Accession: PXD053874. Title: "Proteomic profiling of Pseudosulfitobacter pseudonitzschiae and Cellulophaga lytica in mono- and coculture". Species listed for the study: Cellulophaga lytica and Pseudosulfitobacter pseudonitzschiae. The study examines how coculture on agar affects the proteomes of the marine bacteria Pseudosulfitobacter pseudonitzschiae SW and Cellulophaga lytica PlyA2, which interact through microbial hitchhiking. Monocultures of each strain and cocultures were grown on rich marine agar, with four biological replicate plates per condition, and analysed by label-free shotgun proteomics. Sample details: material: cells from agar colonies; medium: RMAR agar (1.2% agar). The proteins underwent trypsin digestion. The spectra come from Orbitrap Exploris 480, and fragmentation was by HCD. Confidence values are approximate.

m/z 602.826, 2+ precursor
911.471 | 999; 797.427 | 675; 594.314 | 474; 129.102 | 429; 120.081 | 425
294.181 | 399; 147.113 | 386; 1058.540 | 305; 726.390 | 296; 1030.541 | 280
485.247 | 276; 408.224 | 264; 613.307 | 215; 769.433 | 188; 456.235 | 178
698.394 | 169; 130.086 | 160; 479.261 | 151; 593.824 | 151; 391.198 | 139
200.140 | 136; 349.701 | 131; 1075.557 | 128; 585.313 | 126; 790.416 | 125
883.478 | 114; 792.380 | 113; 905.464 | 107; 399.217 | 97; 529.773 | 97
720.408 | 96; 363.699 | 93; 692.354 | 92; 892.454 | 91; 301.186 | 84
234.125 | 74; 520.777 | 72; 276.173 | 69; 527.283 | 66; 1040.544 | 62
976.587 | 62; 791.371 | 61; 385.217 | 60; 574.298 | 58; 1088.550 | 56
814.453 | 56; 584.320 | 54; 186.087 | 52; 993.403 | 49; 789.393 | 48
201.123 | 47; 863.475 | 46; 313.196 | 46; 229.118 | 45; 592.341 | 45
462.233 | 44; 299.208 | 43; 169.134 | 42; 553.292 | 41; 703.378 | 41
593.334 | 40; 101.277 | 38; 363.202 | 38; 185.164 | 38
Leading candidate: VGRGDQLANFK
Posterior probability: 0.99
Bond coverage: 8 of 10
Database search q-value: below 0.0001
Protein match: Gliding motility-associated lipoprotein GldJ (Celly_2068, F0REB5)
Protein positions: 298-308
Neutral mass: 1203.637 Da
Stretches of unproven order: G2-R3, G4-D5
Matched peaks:
911.471 | 999 "b9"; 797.427 | 675 "b8"; 594.314 | 474 "p-NH3++"; 129.102 | 429 "a2"; 120.081 | 425 "immonium F"
294.181 | 399 "y2"; 147.113 | 386 "y1"; 1058.540 | 305 "b10"; 726.390 | 296 "b7"; 1030.541 | 280 "y9-H2O"
485.247 | 276 "b5"; 408.224 | 264 "y3"; 613.307 | 215 "b6"; 769.433 | 188 "a8"; 456.235 | 178 "b9++"
698.394 | 169 "a7"; 130.086 | 160 "y1-NH3"; 479.261 | 151 "y4"; 593.824 | 151 "p-H2O++"; 391.198 | 139 "y3-NH3"
200.140 | 136 "unassigned"; 349.701 | 131 "unassigned"; 1075.557 | 128 "unassigned"; 585.313 | 126 "a6"; 790.416 | 125 "unassigned"
883.478 | 114 "a9"; 792.380 | 113 "unassigned"; 905.464 | 107 "unassigned"; 399.217 | 97 "b8++"; 529.773 | 97 "b10++"
720.408 | 96 "y6"; 363.699 | 93 "b7++"; 692.354 | 92 "unassigned"; 892.454 | 91 "y8"; 301.186 | 84 "unassigned"
234.125 | 74 "b5-H2O++"; 520.777 | 72 "unassigned"; 276.173 | 69 "y2-H2O"; 527.283 | 66 "unassigned"; 1040.544 | 62 "unassigned"
976.587 | 62 "unassigned"; 791.371 | 61 "unassigned"; 385.217 | 60 "unassigned"; 574.298 | 58 "unassigned"; 1088.550 | 56 "y10-NH3"
814.453 | 56 "unassigned"; 584.320 | 54 "unassigned"; 186.087 | 52 "AN internal"; 993.403 | 49 "unassigned"; 789.393 | 48 "unassigned"
201.123 | 47 "unassigned"; 863.475 | 46 "unassigned"; 313.196 | 46 "b3"; 229.118 | 45 "unassigned"; 592.341 | 45 "y5"
462.233 | 44 "y4-NH3"; 299.208 | 43 "unassigned"; 169.134 | 42 "unassigned"; 553.292 | 41 "y10++"; 703.378 | 41 "y6-NH3"
593.334 | 40 "unassigned"; 101.277 | 38 "unassigned"; 363.202 | 38 "unassigned"; 185.164 | 38 "unassigned"